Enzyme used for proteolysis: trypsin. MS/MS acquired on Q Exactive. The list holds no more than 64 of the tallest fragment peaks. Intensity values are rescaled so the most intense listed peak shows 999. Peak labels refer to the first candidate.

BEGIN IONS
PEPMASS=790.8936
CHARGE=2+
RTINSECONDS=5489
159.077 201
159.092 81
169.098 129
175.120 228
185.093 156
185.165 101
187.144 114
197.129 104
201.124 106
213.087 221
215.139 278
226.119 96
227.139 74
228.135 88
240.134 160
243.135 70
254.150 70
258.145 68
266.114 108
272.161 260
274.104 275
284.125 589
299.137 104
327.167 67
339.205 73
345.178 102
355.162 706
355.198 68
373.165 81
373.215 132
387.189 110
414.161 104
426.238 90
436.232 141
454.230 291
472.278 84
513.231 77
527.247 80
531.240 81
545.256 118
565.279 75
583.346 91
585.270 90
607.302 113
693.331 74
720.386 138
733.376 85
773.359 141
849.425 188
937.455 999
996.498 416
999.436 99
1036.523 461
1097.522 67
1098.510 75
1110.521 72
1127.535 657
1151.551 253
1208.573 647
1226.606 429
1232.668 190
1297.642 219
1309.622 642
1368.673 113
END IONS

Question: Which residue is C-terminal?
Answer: Lysine, i.e. K.

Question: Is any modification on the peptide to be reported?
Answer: Negative.

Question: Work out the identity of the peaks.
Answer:
607.30  y_5+
720.39  y_6+
849.43  y_7+
996.50  y_8+
1127.54  y_9+
1226.61  y_10+
1297.64  y_11+
1368.67  y_12+
733.38  y_13++
213.09  b_2+
284.13  b_3+
355.16  b_4+
454.23  b_5+
585.27  b_6+
266.11  b_3-H2O+
185.09  a_2+
327.17  a_4+
426.24  a_5+
169.10  int(PA)
215.14  int(EI-CO)
228.14  int(IN)
240.13  int(PAA)
243.14  int(EI)
339.21  int(PAAV)

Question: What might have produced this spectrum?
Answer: DPAAVMFEINSCRK [0.99]

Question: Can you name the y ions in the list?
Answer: y5, y6, y7, y8, y9, y10, y11, y12 and y13.

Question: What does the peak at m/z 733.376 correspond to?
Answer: m/z 733.376 = y_13++; the last 13 residues (PAAVMFEINSCRK), charge 2+.

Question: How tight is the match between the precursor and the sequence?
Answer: The computed m/z is 790.8816; the error is therefore +15.1 ppm.